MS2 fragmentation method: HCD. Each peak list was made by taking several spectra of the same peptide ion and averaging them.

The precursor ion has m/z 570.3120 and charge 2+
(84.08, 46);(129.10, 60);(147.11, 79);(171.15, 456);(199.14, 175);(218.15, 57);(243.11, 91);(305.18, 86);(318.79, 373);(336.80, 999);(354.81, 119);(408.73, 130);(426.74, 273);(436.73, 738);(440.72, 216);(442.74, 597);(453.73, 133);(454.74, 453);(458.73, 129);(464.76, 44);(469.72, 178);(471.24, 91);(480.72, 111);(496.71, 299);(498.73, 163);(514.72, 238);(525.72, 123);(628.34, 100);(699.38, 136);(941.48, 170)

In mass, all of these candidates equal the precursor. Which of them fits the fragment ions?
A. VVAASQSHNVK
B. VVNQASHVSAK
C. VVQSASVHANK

B

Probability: 99%
Explained peaks: 84.08 (immonium K-NH3); 129.10 (y1-H2O); 147.11 (y1); 171.15 (a2); 199.14 (b2); 218.15 (y2); 305.18 (y3); 471.24 (y9++); 628.34 (y6); 699.38 (y7); 941.48 (y9)